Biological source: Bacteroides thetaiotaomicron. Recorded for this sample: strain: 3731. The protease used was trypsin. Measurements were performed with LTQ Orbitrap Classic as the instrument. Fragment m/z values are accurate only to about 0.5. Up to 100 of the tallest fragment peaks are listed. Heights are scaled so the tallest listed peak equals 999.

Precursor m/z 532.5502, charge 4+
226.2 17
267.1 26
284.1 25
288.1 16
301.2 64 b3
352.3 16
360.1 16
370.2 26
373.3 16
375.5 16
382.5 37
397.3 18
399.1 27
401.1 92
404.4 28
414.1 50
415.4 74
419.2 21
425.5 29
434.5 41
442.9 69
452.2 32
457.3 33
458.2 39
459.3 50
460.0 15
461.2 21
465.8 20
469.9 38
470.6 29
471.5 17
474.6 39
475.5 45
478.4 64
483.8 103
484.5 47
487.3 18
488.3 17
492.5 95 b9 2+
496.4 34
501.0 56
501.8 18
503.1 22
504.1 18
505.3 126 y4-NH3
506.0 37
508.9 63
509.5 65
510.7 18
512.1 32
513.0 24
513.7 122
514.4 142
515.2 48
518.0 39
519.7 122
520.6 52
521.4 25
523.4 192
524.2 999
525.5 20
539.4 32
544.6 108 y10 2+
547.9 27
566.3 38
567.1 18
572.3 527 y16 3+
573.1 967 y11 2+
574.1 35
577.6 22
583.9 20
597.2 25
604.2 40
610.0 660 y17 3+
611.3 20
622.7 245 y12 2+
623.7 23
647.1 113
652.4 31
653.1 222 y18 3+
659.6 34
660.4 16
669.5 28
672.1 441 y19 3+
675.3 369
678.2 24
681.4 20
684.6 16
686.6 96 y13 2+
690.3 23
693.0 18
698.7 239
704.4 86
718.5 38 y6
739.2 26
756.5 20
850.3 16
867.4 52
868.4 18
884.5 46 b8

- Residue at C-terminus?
  That is lysine (K).

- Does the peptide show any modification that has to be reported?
  None to report.

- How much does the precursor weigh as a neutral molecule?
  Take the m/z, subtract 1.00728, multiply what remains by 4, and you get 2126.172 Da.

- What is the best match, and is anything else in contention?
  NGEIVDKQVGAVAKPVFVEK
Confidence: 0.99
Lower-ranked matches: none in contention

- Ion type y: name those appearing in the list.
  y6, y10, y11, y12, y13, y16, y17, y18 and y19.

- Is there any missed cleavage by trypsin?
  1 skipped, after K7.

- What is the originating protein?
  Thioredoxin (BT_2229, Q8A5L0), residues 80 to 99.